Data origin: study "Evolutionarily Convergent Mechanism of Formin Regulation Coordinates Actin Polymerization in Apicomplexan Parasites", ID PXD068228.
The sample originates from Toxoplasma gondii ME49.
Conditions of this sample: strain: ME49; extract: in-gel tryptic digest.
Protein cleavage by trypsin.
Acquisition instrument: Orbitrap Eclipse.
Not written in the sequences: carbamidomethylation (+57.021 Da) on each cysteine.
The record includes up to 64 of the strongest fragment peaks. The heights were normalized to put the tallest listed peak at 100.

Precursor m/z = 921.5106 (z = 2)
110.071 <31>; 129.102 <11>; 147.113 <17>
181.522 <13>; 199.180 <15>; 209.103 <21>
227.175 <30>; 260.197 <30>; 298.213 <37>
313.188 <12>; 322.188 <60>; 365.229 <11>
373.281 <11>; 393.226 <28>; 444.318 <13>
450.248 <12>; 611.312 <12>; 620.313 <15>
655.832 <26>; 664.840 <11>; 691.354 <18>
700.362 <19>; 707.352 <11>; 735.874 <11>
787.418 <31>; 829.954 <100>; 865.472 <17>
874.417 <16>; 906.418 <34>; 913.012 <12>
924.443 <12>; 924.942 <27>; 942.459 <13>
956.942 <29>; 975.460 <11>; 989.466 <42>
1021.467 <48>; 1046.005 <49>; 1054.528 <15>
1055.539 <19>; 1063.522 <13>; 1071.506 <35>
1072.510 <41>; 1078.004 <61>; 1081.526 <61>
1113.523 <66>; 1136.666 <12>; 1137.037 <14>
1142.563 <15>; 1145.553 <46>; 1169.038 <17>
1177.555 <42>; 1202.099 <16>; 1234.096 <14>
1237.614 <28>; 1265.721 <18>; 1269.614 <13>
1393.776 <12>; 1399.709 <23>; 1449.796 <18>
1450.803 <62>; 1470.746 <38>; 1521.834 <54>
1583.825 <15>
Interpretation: LAHAGQESFLTTAAAIIK, very strong
Mods: none | Calculated monoisotopic mass: 1841.0047 Da | Explained intensity: 17% | Bond coverage: 9 of 17 | Protein: Uncharacterized protein (TGME49_309600, A0A125YR84) | Protein positions: 479-496 | Taxon: Toxoplasma gondii
Identified fragments: 322.188: b3+ | 110.071: immonium H | 260.197: y2+ | 393.226: b4+ | 1055.539: b10+ isotope | 1449.796: y14+ | 147.113: y1+ | 1054.528: b10+ | 444.318: y4+ | 450.248: b5+ | 373.281: y3+ | 707.352: b7+ | 365.229: a4+ | 129.102: y1-H2O+